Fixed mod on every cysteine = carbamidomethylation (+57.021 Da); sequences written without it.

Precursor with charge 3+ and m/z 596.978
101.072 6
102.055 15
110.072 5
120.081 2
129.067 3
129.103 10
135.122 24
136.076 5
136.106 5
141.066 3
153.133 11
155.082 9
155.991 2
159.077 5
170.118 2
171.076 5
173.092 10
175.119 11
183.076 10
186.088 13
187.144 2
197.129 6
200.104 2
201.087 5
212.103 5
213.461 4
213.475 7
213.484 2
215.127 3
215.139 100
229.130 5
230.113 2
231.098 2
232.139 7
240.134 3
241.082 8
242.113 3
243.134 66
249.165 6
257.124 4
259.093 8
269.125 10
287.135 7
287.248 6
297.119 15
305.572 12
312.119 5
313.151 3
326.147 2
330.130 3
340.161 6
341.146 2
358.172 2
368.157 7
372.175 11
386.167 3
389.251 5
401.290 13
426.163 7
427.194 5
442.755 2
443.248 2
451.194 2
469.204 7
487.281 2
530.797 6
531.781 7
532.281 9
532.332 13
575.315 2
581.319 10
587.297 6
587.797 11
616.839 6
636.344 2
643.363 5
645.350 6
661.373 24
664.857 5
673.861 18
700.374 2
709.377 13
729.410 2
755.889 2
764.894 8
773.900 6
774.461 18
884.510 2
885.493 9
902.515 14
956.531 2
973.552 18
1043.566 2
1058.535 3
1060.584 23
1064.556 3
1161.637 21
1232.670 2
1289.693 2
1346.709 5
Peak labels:
y1 +K[Label:13C(6)]	153.133
y2 +K[Label:13C(6)]	287.248
y3 +N	401.290
y4 +M	532.332
y5 +E	661.373
y6 +I	774.461
y7 +Q	902.515
y8 +A	973.552
y8(2+)	487.281
y9 +S	1060.584
y9(2+)	530.797
y10 +T	1161.637
y10(2+)	581.319
y11 +A	1232.670
y11(2+)	616.839
y12 +G	1289.693
y12(2+)	645.350
y13 +G	1346.709
y13(2+)	673.861
y14(2+) +A	709.377
y15(2+) +E	773.900
b2 +LE	243.134
b3 +E	372.175
y1-H2O	135.122
y1-NH3	136.106
y5-H2O	643.363
y7-H2O	884.510
y7-NH3	885.493
y7-H2O(2+)	442.755
y7-NH3(2+)	443.248
y8-NH3	956.531
y9-NH3	1043.566
y12-H2O(2+)	636.344
y13-H2O(2+)	664.857
y14-H2O(2+)	700.374
y15-H2O(2+)	764.894
a2	215.139
internal-AG	129.067
internal-SA-H2O	141.066
internal-AT-H2O	155.082
internal-SA	159.077
internal-AT	173.092
internal-EA-H2O	183.076
internal-AGG	186.088
internal-AQ	200.104
internal-EA	201.087
internal-GAT-H2O	212.103
internal-GAT	230.113
internal-EE-CO	231.098
internal-EE-H2O	241.082
internal-NK[Label:13C(6)]	249.165
internal-AGGA	257.124
internal-EE	259.093
internal-SAQ-H2O	269.125
internal-SAQ	287.135
internal-EEA-H2O	312.119
internal-EEA	330.130
imm. Q	101.072
imm. E	102.055
Peptide: LEEAGGATSAQIEMNK[Label:13C(6)]K[Label:13C(6)]
Estimated probability: 99%
Calculated monoisotopic mass: 1787.9126 Da
Share of listed intensity explained: 75%
Backbone bonds with an ion: 15 of 16
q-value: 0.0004
Measured neutral mass: 1787.912 Da

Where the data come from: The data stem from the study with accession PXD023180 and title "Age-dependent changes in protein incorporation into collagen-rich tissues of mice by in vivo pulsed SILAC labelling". Sample species: Mus musculus. Sample details: treatment: pulsed SILAC heavy lysine diet. The peptides result from digestion with trypsin. The spectra were recorded with HCD fragmentation.